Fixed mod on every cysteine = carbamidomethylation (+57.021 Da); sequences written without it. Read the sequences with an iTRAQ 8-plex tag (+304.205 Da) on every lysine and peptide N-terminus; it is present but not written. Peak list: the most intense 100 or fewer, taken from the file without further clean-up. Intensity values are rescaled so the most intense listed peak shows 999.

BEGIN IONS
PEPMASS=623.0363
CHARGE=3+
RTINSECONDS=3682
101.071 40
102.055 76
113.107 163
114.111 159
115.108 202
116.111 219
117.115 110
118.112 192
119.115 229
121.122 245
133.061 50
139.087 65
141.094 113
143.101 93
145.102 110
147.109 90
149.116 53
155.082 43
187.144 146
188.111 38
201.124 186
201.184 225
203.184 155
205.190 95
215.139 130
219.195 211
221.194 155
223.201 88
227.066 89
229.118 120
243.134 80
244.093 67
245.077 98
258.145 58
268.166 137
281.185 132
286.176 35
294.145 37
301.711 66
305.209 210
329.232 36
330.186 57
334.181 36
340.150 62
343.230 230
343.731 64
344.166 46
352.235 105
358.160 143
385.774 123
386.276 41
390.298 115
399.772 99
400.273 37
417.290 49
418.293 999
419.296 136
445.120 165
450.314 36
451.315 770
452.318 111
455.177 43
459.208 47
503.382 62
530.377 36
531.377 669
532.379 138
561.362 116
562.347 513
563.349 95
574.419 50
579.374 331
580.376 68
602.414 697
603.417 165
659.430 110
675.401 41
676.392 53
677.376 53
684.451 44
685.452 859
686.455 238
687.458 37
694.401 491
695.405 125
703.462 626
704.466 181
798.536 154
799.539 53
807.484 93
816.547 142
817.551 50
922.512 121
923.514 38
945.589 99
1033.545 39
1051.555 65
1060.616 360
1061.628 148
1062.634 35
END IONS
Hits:
1. ILATIEDLDQK - 99%
PTMs: only the fixed ones | Elemental formula: C69[13C]14H143N19[15N]2O26 | Monoisotopic mass: 1866.0924 Da | Matched intensity: 79% | Backbone bonds with an ion: 10 of 10
Fragment annotation: 101.071 imm Q, 102.055 imm E, 113.107 reporter ion, 114.111 reporter ion, 115.108 reporter ion, 116.111 reporter ion, 117.115 reporter ion, 118.112 reporter ion, 119.115 reporter ion, 121.122 reporter ion, 187.144 internal-TI-CO, 201.124 internal-DL-CO, 215.139 internal-TI, 227.066 internal-ED-H2O, 229.118 internal-DL, 243.134 internal-IE, 244.093 internal-DQ, 245.077 internal-ED, 268.166 internal-LAT-H2O, 286.176 internal-LAT, 305.209 whole tag, 340.150 internal-IED-H2O, 358.160 internal-IED, 390.298 a1, 418.293 b1, 419.296 b1 13C, 451.315 y1, 452.318 y1 13C, 459.208 internal-TIED, 503.382 a2, 531.377 b2, 532.379 b2 13C, 561.362 y2-H2O, 562.347 y2-NH3, 563.349 y2-NH3 13C, 574.419 a3, 579.374 y2, 580.376 y2 13C, 602.414 b3, 603.417 b3 13C, 676.392 y3-H2O, 677.376 y3-NH3, 685.452 b4-H2O, 686.455 b4-H2O 13C, 687.458 b4-H2O 13C2, 694.401 y3, 695.405 y3 13C, 703.462 b4, 704.466 b4 13C, 798.536 b5-H2O, 799.539 b5-H2O 13C, 807.484 y4, 816.547 b5, 817.551 b5 13C, 922.512 y5, 923.514 y5 13C, 945.589 b6, 1033.545 y6-H2O, 1051.555 y6, 1060.616 b7, 1061.628 b7 13C, 1062.634 b7 13C2

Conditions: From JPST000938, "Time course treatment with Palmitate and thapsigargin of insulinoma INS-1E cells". The sample was obtained from Rattus rattus. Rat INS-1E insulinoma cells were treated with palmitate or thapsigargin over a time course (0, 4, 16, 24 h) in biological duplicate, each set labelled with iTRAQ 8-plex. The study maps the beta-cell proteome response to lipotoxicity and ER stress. Experimental condition: material: INS-1E insulinoma cells; strain: INS-1E. Peptides were produced with trypsin as the protease. The measurements used LTQ Orbitrap Velos as the mass spectrometer and HCD for fragmentation.